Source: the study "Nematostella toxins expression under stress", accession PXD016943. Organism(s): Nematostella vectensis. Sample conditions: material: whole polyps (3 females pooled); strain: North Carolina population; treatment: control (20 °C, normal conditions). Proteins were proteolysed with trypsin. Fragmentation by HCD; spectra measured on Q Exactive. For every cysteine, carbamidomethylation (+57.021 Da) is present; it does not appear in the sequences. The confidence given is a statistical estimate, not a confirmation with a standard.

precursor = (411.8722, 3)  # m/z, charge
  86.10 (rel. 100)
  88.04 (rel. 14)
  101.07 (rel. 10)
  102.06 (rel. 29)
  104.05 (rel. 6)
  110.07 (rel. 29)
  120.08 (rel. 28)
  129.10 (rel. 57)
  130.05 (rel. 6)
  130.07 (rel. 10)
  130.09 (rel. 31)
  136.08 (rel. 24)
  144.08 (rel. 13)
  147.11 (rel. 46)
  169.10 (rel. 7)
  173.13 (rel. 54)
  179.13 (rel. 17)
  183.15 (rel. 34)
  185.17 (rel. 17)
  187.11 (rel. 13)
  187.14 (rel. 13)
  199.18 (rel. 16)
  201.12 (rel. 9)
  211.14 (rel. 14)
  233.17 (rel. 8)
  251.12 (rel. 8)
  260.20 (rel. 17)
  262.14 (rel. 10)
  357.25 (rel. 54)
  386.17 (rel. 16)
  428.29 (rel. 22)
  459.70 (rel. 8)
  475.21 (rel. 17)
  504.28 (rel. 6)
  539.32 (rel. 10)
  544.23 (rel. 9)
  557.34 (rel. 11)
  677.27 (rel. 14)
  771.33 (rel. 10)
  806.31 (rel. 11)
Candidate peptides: {"KWCSDEAPIK": "confident"}
Elemental formula: C54H84N14O17S; Monoisotopic mass: 1232.5860 Da; From protein: ADF-H domain-containing protein (NEMVEDRAFT_v1g236760, A7RYS8); Location: 105-114; Neutral mass: 1232.595 Da; Specificity: one end was not made by the enzyme; Order taken from the database: K1-C3, S4-D5
Explained peaks: 147.11 (y1 +K), 260.20 (y2 +I), 357.25 (y3 +P), 179.13 (y3 2+), 428.29 (y4 +A), 557.34 (y5 +E), 475.21 (b3 +KWC), 677.27 (b5 +SD), 806.31 (b6 +E), 129.10 (y1-H2O), 130.09 (y1-NH3), 539.32 (y5-H2O), 544.23 (b4-H2O), 169.10 (internal AP), 183.15 (internal PI-CO), 211.14 (internal PI), 86.10 (immonium L/I), 88.04 (immonium D), 102.06 (immonium E)